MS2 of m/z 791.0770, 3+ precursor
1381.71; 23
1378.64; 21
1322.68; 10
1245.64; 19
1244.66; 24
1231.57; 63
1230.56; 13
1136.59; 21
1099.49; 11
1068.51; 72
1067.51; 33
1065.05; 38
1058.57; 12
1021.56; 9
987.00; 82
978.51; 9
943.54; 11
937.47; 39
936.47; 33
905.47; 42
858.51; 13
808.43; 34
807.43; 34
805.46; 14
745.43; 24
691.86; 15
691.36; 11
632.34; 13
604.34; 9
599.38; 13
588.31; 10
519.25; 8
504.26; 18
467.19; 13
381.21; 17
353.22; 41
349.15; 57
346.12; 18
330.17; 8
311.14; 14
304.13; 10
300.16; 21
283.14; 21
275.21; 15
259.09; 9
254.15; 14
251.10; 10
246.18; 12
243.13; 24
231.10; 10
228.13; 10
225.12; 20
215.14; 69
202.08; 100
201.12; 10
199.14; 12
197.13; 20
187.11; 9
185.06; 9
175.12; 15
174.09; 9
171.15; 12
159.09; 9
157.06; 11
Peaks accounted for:
275.21	y2
943.54	y8
1058.57	y9
1244.66	y10
1381.71	y11
691.36	y11(2+)
905.47	y15(2+)
987.00	y16(2+)
1065.05	y18(2+)
243.13	b2
300.16	b3
225.12	b2-18
381.21	b4-18
215.14	a2
330.17	internal-SEI
159.09	imm W
691.86	y11(2+) M+1
Proposed sequence: ELGVYSEIVHWDTPVEEIKK
Match probability: 0.90
Mods: none
Elemental formula: C109H167N25O34
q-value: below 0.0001
Residues the ladder does not order: E1-L2, S6-V9, T13-I18
Likely co-fragmented peptide: SNFYMEGFVEEVK/2 at m/z 789.86, with b2 202.08, y2 246.18, b3 349.15, y4 504.26, y7 807.43, y8 936.47, y9 1067.51

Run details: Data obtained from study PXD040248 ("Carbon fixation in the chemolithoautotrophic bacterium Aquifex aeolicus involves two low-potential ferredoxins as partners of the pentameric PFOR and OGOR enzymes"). Biological source: Aquifex aeolicus. Digestion enzyme: trypsin. Data were collected with HCD fragmentation on Q Exactive.